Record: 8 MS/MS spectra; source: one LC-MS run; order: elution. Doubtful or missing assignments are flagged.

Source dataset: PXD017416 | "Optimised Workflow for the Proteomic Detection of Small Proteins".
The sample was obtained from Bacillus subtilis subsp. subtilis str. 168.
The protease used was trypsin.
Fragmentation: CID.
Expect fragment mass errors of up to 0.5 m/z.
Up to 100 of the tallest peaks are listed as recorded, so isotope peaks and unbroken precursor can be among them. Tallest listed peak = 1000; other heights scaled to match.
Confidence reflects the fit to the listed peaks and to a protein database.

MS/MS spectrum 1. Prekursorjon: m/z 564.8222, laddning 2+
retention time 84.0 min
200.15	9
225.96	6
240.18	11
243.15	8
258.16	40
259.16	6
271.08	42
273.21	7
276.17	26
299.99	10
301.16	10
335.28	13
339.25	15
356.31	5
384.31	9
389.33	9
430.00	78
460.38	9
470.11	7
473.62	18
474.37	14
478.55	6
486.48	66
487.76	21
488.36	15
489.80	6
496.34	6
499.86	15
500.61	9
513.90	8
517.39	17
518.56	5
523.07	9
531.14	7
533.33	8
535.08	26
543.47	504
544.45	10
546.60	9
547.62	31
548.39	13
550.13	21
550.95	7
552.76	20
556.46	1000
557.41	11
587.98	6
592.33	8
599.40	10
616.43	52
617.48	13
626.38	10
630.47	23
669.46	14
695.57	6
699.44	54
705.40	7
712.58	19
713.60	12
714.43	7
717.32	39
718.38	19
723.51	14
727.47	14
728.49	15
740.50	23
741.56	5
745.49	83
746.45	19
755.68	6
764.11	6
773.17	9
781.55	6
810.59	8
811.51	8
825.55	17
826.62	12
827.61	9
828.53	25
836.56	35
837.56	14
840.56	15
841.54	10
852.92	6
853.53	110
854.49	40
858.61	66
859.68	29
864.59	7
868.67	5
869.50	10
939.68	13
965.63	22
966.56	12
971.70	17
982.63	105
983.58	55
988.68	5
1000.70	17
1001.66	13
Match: (+43.01)-NIIERAIEK, highly likely
Calculated mass: 1127.6299 Da; Mass error: -0.0 ppm; Share of listed intensity explained: 28%; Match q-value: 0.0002; Protein's organism: Bacillus subtilis
Ion assignments: 853.53 is b7, 982.63 is b8, 745.49 is y6, 430.00 is y7²⁺, 486.48 is y8²⁺, 858.61 is y7, 983.58 is b8 isotope, 616.43 is y5, 271.08 is b2, 854.49 is b7 isotope, 258.16 is y2-H2O, 836.56 is b7-NH3, 859.68 is y7 isotope, 276.17 is y2, 740.50 is b6, 965.63 is b8-NH3, 746.45 is y6 isotope, 837.56 is b7-NH3 isotope, 617.48 is y5 isotope, 966.56 is b8-NH3 isotope, 741.56 is b6 isotope

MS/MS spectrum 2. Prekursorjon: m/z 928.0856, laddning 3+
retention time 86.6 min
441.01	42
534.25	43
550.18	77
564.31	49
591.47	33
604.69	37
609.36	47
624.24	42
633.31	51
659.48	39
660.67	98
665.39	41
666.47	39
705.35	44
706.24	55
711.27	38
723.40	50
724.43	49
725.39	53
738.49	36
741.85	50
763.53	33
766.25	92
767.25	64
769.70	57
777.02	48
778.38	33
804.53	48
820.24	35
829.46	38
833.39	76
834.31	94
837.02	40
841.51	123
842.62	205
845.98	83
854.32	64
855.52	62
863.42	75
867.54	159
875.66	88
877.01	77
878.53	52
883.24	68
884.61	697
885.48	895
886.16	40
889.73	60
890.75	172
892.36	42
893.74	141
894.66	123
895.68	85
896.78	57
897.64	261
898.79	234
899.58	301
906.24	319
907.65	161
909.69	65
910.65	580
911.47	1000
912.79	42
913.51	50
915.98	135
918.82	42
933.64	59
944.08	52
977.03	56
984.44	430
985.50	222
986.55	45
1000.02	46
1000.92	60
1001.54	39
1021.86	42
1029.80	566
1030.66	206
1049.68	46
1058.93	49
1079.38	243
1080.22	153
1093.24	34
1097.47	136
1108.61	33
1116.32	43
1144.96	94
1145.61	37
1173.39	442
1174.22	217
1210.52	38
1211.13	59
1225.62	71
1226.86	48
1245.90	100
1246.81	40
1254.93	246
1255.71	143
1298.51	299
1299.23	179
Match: NASYGMVGDVN(+0.98)RYQQISMTDGMASGK as its M+1 isotope, more likely than not or NASYGMVGDVNRYQQ(+0.98)ISMTDGMASGK as its M+1 isotope, less likely or NASYGMVGDVNRYQ(+0.98)QISMTDGMASGK as its M+1 isotope, less likely
Protein's organism: Bacillus subtilis
Ion assignments for the leading candidate: 885.48 is y16-H2O²⁺, 1029.80 is y19²⁺, 1173.39 is y22²⁺, 984.44 is y10, 899.58 is b16²⁺, 1298.51 is y24²⁺, 1254.93 is y23²⁺, 1079.38 is y20²⁺ or y11-H2O, 985.50 is y10 isotope, 1097.47 is y11, 1144.96 is b21²⁺ or y21²⁺, 766.25 is y8, 550.18 is y6, 1225.62 is y12, 723.40 is b7, 624.24 is b6, 665.39 is y7

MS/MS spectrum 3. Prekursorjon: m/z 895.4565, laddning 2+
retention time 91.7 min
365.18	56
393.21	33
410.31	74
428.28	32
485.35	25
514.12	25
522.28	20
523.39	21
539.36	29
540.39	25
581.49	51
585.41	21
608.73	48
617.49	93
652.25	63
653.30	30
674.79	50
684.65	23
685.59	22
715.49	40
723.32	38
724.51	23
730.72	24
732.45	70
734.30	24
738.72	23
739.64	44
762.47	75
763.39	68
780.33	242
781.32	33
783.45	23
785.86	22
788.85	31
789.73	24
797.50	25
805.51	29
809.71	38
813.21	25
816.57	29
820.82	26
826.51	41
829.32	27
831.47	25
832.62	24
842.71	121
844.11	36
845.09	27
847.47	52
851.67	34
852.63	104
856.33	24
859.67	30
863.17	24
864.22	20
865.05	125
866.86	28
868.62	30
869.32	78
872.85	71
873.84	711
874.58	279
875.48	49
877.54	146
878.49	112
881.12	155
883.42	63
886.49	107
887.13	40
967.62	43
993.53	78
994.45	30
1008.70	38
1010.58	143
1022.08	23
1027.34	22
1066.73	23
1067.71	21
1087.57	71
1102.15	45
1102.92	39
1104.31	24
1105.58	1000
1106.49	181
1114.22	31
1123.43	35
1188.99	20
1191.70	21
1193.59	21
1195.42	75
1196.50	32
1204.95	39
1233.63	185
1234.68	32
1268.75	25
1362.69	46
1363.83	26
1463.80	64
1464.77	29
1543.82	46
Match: (+43.01)-GLLTEKPLDQASESMK, more likely than not
Ion assignments: 1105.58 is y10, 780.33 is y7, 1233.63 is y11, 1106.49 is y10 isotope, 877.54 is b8-H2O, 1010.58 is b9, 886.49 is parent-H2O²⁺, 617.49 is y11²⁺, 993.53 is b9-NH3, 410.31 is b4-H2O, 1087.57 is y10-H2O, 1463.80 is y13, 652.25 is y6, 365.18 is y3, 1362.69 is y12, 781.32 is y7 isotope, 1234.68 is y11 isotope, 428.28 is b4, 994.45 is b9-NH3 isotope, 653.30 is y6 isotope, 539.36 is b5-H2O, 1464.77 is y13 isotope, 1363.83 is y12 isotope, 1268.75 is a12, 1191.70 is b11-H2O

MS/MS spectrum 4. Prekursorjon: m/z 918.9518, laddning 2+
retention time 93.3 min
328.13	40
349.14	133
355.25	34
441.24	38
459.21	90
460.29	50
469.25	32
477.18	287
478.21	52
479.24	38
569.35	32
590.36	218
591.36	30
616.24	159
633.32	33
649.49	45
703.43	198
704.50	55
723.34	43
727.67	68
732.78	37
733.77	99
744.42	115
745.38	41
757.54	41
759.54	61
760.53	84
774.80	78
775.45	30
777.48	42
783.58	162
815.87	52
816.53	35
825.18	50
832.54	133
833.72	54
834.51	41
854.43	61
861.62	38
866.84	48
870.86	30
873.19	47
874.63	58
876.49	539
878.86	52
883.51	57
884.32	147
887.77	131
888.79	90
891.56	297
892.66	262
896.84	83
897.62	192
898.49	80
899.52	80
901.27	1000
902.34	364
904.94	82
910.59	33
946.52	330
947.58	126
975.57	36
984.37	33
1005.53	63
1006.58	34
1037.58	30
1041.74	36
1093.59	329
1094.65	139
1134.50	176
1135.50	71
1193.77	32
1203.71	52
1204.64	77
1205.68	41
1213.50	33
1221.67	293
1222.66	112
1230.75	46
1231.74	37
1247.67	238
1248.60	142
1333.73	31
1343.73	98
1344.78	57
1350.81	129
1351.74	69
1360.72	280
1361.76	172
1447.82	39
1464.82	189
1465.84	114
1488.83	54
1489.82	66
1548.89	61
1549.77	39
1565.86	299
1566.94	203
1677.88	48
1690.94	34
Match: (+57.02)-ITTNEQFNELIQSDK, more likely than not
Ion assignments: 946.52 is y8, 1093.59 is y9, 1565.86 is y13, 891.56 is b7, 1221.67 is y10, 477.18 is y4, 1360.72 is b11, 1247.67 is b10, 590.36 is y5, 1566.94 is y13 isotope, 703.43 is y6, 1464.82 is y12, 1134.50 is b9, 1361.76 is b11 isotope, 783.58 is y13²⁺, 616.24 is b5, 1248.60 is b10 isotope, 1094.65 is y9 isotope, 349.14 is y3, 832.54 is y7, 1350.81 is y11, 947.58 is y8 isotope, 744.42 is b6, 1465.84 is y12 isotope, 1222.66 is y10 isotope, 1343.73 is b11-NH3, 459.21 is y4-H2O or a4, 1204.64 is y10-NH3, 1135.50 is b9 isotope, 1351.74 is y11 isotope, 1005.53 is b8, 1344.78 is b11-NH3 isotope, 704.50 is y6 isotope, 833.72 is y7 isotope, 1488.83 is b12, 1203.71 is y10-H2O, 478.21 is y4 isotope, 1205.68 is y10-NH3 isotope, 745.38 is b6 isotope, 1006.58 is b8 isotope, 355.25 is b3-H2O, 1690.94 is b14, 469.25 is b4-H2O, 1333.73 is y11-NH3, 591.36 is y5 isotope

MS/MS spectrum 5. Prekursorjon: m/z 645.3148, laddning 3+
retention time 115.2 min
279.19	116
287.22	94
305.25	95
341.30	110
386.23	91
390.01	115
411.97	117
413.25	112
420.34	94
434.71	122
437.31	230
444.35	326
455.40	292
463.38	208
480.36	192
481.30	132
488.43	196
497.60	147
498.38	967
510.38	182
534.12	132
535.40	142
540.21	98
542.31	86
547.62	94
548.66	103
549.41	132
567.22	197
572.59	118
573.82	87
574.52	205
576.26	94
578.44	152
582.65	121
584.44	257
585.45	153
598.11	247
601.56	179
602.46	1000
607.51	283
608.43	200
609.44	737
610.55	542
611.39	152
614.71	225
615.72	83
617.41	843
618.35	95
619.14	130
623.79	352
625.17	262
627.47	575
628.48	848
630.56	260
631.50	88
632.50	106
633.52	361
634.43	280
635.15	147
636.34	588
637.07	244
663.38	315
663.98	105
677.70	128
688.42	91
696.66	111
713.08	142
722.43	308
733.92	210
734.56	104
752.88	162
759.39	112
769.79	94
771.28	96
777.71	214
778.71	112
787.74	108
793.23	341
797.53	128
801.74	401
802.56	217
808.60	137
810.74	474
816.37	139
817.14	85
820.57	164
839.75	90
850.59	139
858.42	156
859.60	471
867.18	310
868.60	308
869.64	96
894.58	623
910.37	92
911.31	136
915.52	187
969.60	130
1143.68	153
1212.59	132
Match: (+43.01)-GDVYRYATDQIVEYAK, highly likely
Calculated mass: 1932.9218 Da; Mass error: +0.4 ppm; Share of listed intensity explained: 23%; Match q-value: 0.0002; Protein's organism: Bacillus subtilis
Ion assignments: 617.41 is b5-NH3, 609.44 is y5, 894.58 is b15²⁺, 810.74 is y13²⁺, 663.38 is b11²⁺, 722.43 is y6, 868.60 is b7, 777.71 is b13²⁺, 510.38 is y4, 713.08 is b12²⁺, 850.59 is y7, 1212.59 is b10, 534.12 is y9²⁺ or b9-H2O²⁺, 969.60 is b8, 797.53 is b6, 869.64 is b7 isotope, 618.35 is b5-NH3 isotope, 287.22 is a3

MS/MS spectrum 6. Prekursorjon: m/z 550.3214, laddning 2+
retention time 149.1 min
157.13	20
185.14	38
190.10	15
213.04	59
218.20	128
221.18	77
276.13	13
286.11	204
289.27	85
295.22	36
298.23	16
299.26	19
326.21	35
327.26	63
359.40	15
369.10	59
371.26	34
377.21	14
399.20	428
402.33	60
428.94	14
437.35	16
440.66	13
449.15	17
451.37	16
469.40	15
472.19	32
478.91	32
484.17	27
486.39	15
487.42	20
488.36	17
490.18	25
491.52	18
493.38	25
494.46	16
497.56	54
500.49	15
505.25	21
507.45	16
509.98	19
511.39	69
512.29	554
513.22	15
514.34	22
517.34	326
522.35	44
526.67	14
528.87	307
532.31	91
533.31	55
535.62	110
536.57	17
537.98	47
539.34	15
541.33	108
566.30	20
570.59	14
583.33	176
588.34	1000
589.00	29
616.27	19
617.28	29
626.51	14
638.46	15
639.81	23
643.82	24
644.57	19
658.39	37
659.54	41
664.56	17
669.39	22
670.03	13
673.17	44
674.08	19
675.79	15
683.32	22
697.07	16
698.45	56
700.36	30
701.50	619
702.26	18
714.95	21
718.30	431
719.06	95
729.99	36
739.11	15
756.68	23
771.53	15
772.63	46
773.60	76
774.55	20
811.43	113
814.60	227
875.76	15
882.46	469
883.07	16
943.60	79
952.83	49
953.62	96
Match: (+43.01)-LELIADIAAK, highly likely
Calculated mass: 1098.6285 Da; Mass error: -0.2 ppm; Share of listed intensity explained: 61%; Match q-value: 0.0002; Protein's organism: Bacillus subtilis
Ion assignments: 588.34 is y6, 701.50 is y7, 512.29 is b4, 882.46 is b8, 399.20 is b3, 517.34 is y5, 814.60 is y8, 286.11 is b2, 583.33 is b5, 218.20 is y2, 811.43 is b7, 541.33 is parent-H2O²⁺, 953.62 is b9, 289.27 is y3, 943.60 is y9, 402.33 is y4, 698.45 is b6, 371.26 is a3, 513.22 is b4 isotope

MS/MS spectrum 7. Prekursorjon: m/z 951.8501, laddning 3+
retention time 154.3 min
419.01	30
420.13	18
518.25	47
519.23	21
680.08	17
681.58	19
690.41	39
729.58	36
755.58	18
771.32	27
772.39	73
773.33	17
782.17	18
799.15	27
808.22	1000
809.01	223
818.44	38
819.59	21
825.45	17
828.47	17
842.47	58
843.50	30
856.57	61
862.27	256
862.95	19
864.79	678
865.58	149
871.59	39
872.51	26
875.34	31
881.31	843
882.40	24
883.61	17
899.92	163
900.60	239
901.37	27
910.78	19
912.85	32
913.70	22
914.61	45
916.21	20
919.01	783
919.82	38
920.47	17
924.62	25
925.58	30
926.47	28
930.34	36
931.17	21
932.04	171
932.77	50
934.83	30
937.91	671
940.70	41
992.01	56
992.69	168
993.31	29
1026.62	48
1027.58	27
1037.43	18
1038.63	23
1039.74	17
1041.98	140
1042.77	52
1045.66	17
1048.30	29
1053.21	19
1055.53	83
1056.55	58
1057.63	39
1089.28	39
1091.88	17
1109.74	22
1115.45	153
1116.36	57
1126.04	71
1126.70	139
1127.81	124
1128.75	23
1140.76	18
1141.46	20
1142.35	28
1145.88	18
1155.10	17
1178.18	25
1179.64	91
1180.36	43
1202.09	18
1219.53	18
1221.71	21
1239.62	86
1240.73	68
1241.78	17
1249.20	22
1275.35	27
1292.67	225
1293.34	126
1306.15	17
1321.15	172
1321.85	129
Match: (+43.01)-GIGPEQFVALALPRSPEMVASMLGVLK, more likely than not
Ion assignments: 808.22 is y15²⁺, 881.31 is y25³⁺, 919.01 is y26³⁺, 864.79 is y16²⁺, 1292.67 is y24²⁺, 1321.15 is y25²⁺, 899.92 is y17²⁺, 1115.45 is y21²⁺, 1041.98 is y20²⁺, 1126.70 is b11, 1127.81 is b11 isotope, 1179.64 is y22²⁺, 1239.62 is b12, 1055.53 is b10, 772.39 is b7, 1240.73 is b12 isotope, 1056.55 is b10 isotope, 871.59 is b8, 818.44 is y8, 872.51 is b8 isotope, 819.59 is y8 isotope, 1221.71 is b12-H2O, 773.33 is b7 isotope

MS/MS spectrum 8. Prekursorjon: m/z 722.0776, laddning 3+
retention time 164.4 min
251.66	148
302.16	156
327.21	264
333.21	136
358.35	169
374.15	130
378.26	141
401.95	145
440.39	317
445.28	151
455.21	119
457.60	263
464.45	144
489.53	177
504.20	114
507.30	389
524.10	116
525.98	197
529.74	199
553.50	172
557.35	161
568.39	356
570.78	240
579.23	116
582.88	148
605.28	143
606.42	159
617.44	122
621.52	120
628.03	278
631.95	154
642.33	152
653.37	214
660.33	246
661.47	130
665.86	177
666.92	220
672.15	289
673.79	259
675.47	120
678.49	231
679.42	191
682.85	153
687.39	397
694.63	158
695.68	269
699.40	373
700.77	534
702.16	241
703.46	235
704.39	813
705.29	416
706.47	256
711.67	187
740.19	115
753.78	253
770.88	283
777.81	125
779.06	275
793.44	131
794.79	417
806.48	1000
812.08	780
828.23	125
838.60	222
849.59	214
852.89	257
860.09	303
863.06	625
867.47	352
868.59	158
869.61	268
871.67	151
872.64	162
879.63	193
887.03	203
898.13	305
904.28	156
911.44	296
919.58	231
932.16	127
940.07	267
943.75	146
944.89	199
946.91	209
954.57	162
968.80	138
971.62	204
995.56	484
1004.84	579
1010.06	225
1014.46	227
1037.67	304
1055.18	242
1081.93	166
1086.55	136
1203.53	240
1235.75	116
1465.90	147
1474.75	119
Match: (+43.01)-IGLILGSGLGILADEIENPVK, highly likely
Calculated mass: 2163.2151 Da; Mass error: -1.9 ppm; Share of listed intensity explained: 21%; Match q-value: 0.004; Protein's organism: Bacillus subtilis
Ion assignments: 806.48 is y16²⁺, 863.06 is y17²⁺, 1004.84 is y20²⁺, 699.40 is y6, 867.47 is b9, 440.39 is b4, 1037.67 is b11, 327.21 is b3, 919.58 is y18²⁺, 1014.46 is y9, 849.59 is b9-H2O, 553.50 is b5, 868.59 is b9 isotope, 1465.90 is b15